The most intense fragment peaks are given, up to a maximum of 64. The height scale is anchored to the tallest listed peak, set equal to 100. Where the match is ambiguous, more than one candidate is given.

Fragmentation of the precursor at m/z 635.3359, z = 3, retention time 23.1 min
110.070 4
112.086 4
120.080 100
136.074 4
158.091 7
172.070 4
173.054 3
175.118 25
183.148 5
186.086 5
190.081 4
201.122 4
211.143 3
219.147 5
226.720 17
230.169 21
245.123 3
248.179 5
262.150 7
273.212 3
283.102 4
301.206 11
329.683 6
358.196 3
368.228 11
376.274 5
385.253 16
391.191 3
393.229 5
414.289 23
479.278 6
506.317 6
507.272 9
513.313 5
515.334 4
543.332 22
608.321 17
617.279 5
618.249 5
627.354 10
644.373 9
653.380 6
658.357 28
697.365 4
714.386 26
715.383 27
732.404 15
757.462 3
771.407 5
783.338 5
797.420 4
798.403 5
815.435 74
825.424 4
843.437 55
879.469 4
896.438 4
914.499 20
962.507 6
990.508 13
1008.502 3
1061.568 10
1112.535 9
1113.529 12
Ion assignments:
175.118 y1 +R
385.253 y3 +PI
513.313 y4 +Q
627.354 y5 +N
714.386 y6 +S
815.435 y7 +T
914.499 y8 +V
1061.568 y9 +F
301.206 b1 +(tmt)-A
414.289 b2 +L
543.332 b3 +E
658.357 b4 +D
715.383 b5 +G
843.437 b6 +Q
990.508 b7 +F
158.091 y1-NH3
368.228 y3-NH3
797.420 y7-H2O
798.403 y7-NH3
697.365 b5-H2O
825.424 b6-H2O
273.212 a1
515.334 a3
962.507 a7
173.054 int DG
183.148 int PI-CO
186.086 int GQ
201.122 int VT
211.143 int PI
112.086 Imm-R-NH3
120.080 Imm-F
230.169 intact tag
ID: (tmt)-ALEDGQFVTSNQPIR
Confidence: very high
Other possibilities: none
PTMs: a TMT 6/10/11-plex tag on the N-terminus
Chemical formula: C80[13C]4H135N22[15N]O27
Precursor error: -7.5 ppm
Share of listed intensity explained: 73%
Cleavages seen: 13 of 14
Measured neutral mass: 1902.986 Da

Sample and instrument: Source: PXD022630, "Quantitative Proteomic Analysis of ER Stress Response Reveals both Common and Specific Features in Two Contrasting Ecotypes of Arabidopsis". The sample comes from Arabidopsis thaliana. Experimental condition: material: whole seedlings. The protease used was trypsin. Mass spectrometer: Q Exactive. Fragmentation method: HCD.